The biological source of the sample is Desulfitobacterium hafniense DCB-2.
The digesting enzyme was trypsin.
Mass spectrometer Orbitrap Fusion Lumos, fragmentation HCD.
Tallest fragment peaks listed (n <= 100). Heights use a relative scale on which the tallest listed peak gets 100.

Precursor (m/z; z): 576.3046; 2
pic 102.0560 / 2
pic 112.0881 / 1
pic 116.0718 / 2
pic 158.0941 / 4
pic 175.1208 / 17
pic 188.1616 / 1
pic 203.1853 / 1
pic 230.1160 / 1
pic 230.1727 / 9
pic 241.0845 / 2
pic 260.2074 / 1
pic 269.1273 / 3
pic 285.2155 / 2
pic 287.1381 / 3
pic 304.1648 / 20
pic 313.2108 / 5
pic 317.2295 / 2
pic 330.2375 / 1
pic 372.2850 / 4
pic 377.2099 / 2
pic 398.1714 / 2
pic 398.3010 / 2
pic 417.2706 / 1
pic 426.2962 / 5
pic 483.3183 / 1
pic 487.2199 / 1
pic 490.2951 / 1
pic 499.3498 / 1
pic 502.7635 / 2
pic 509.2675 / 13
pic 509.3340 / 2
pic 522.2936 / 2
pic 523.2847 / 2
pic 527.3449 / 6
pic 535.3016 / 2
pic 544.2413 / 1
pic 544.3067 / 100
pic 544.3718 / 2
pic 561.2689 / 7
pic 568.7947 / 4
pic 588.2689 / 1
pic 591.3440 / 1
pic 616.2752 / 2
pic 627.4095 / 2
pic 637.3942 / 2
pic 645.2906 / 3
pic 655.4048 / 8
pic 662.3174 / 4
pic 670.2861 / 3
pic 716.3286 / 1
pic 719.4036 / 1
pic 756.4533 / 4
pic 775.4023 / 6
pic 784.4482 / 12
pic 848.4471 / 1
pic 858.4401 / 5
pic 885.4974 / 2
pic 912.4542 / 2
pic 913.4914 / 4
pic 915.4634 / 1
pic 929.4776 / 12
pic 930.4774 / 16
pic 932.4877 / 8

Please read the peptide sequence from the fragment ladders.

The precursor's neutral mass is 1150.595 Da, given m/z 576.3046 and charge 2+.

y series from the C-terminal end, starting value H2O + H+ (19.018):
y1 175.1208: +156.1030 = R
y2 304.1648: +129.0440 = E
y4 561.2689: +257.1041 = possibly A + W, or E + Q
y5 662.3174: +101.0485 = T
y6 775.4023: +113.0849 = L/I
From the last y ion to the whole peptide (MH+): 376.20 = M(+15.99) with the terminal +229.16

From a start of one proton (1.007), the b ions read from the N-terminal end:
b1 377.2099: +376.2026 = M(+15.99) with the terminal +229.16
b2 490.2951: +113.0852 = L/I
b3 591.3440: +101.0489 = T
b4 719.4036: +128.0596 = Q
b5 848.4471: +129.0435 = E
Mass difference, last b ion to MH+ minus H2O: 285.14 = possibly E + R, or V + W

With a calculated mass of 1150.586 Da, [TMT6plex]-M[Oxidation]LTQEER is the matched peptide. Note that the steps do not separate L from I.

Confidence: 99%
What each peak is: 175.1208 = y1, 304.1648 = y2, 561.2689 = y4, 662.3174 = y5, 775.4023 = y6, 377.2099 = b1, 490.2951 = b2, 591.3440 = b3, 719.4036 = b4, 848.4471 = b5, 158.0941 = y1-17, 287.1381 = y2-17, 544.2413 = y4-17, 645.2906 = y5-17, 426.2962 = b2-64, 527.3449 = b3-64, 655.4048 = b4-64, 784.4482 = b5-64, 913.4914 = b6-64, 544.3067 = p-64(2+), 102.0560 = immonium E, 112.0881 = immonium R-17, 230.1727 = tag ion